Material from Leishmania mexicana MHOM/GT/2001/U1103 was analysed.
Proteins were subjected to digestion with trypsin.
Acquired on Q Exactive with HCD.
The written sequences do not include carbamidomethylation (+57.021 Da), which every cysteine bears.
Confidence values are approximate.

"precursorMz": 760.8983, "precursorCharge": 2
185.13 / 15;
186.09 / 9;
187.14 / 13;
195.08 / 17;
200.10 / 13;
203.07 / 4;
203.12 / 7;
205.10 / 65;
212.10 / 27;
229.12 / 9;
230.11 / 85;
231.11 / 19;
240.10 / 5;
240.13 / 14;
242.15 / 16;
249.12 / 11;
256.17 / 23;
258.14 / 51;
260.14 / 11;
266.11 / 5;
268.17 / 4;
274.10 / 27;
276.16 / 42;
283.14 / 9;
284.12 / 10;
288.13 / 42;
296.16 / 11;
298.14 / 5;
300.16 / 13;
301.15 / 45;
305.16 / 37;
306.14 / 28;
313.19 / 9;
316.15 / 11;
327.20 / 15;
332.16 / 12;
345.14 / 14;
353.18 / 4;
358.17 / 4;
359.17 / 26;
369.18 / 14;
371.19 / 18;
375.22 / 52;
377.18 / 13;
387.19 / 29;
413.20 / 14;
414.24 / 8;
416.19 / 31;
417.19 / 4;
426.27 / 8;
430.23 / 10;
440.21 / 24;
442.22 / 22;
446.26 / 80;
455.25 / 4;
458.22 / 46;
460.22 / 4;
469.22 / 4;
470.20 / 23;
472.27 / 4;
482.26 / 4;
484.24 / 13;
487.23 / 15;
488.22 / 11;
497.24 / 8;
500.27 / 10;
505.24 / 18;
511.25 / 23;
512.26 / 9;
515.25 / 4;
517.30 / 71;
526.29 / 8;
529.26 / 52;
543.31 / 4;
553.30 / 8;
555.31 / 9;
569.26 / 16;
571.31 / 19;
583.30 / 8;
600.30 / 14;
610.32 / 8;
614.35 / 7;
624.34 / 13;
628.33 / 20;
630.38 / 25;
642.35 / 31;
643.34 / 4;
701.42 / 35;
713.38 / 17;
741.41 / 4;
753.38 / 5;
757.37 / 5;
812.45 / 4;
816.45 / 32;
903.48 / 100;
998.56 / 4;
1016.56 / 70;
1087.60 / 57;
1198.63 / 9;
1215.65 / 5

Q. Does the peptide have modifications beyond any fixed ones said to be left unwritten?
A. No, nothing to report.

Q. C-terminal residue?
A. That is lysine (K).

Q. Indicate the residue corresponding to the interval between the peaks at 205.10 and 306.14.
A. The spacing comes out at 101.04. That corresponds to threonine (T), residue mass 101.05.

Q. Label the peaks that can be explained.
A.
y(2)	276.16
y(3)	375.22
y(4)	446.26
y(5)	517.30
y(6)	630.38
y(7)	701.42
y(8)	816.45
y(9)	903.48
y(10)	1016.56
y(11)	1087.60
y(12)	1215.65
b(2)	205.10
b(3)	306.14
b(5)	505.24
y(2)-H2O	258.14
y(5)-NH3	500.27
y(10)-H2O	998.56
y(12)-NH3	1198.63
b(3)-H2O	288.13
b(4)-H2O	416.19
b(5)-H2O	487.23
b(5)-NH3	488.22
int AL	185.13
int QA	200.10
int SD	203.07
int TQ-H2O	212.10
int VE	229.12
int TQ	230.11
int FT-H2O	231.11
int AAV	242.15
int FT	249.12
int ALA	256.17
int SDA	274.10
int TQA-H2O	283.14
int LSD-H2O	298.14
int DAL	300.16
int TQA	301.15
int QAL	313.19
int LSD	316.15
int ALAA	327.20
int DALA	371.19
int FTQ	377.18
int ALSD	387.19
int TQAL	414.24

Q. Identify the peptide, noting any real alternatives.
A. GFTQALSDALAAVEK, probability 99%

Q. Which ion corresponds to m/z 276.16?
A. m/z 276.16: y(2), the last 2 residues (EK), charge 1+.